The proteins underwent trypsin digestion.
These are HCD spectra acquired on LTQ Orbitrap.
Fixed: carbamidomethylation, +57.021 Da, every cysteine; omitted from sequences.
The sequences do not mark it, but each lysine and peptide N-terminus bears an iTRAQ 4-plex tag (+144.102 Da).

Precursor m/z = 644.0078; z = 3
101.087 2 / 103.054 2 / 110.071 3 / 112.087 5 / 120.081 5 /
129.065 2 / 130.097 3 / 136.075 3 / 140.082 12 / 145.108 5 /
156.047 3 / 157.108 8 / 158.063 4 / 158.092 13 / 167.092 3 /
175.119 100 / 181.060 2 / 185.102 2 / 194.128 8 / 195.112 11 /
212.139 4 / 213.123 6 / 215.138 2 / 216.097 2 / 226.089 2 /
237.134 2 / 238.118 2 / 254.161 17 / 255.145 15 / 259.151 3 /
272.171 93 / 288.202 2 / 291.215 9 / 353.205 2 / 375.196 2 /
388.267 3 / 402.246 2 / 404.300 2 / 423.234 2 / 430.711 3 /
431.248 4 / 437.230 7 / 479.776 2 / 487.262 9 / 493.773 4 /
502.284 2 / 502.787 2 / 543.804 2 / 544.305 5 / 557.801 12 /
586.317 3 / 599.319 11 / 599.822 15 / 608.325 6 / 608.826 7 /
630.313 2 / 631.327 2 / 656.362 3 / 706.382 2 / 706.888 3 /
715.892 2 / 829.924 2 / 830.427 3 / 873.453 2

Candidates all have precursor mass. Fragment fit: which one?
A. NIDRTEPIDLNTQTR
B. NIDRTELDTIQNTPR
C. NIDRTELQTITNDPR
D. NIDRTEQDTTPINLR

C, peptide NIDRTELQTITNDPR.

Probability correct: 0.99
Interpreted peaks:
175.119: y1
272.171: y2
254.161: y2-H2O
255.145: y2-NH3
599.822: b9-H2O^2+i
158.092: y1-NH3
557.801: b8^2
599.319: b9-H2O^2
487.262: b3
157.108: y1-H2O
608.826: b9^2+i
437.230: b6^2
608.325: b9^2
112.087: imm R-NH3
145.108: whole tag
493.773: b7^2
830.427: b13^2+i
706.888: b11-H2O^2+i
259.151: b1
873.453: b6
216.097: int(TN)
829.924: b13^2
215.138: int(TI)
706.382: b11-H2O^2